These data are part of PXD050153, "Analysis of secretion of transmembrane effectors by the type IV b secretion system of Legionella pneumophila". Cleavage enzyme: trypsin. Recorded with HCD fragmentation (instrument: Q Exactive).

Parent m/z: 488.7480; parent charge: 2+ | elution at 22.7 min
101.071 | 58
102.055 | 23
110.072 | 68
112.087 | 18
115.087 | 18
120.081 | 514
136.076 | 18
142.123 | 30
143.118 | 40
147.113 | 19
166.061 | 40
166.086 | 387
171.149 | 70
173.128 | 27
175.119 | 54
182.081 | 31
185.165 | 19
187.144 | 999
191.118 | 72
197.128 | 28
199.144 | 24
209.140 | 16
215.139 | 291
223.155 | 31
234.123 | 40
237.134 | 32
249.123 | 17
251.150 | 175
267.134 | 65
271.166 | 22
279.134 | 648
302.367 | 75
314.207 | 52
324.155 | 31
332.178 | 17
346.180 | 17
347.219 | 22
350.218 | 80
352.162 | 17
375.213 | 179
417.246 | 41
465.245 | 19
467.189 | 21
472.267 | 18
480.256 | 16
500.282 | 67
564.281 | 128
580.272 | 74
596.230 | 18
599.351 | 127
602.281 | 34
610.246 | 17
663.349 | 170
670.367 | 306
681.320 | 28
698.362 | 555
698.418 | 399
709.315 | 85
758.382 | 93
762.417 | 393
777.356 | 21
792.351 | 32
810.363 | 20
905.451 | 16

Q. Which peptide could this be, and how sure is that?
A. AFRPPEPY
Conf.: 99%

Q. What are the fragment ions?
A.
| m/z | ion |
|---|---|
| 102.06 | Imm-E |
| 112.09 | Imm-R-NH3 |
| 120.08 | Imm-F |
| 136.08 | Imm-Y |
| 182.08 | y1 |
| 191.12 | a2 |
| 279.13 | y2 |
| 324.16 | internal-PPE |
| 347.22 | a3 |
| 375.21 | b3 |
| 472.27 | b4 |
| 480.26 | internal-RPPE |
| 602.28 | y5 |
| 670.37 | a6 |
| 698.36 | b6 |
| 758.38 | y6 |
| 905.45 | y7 |

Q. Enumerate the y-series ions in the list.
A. y1, y2, y5, y6 and y7.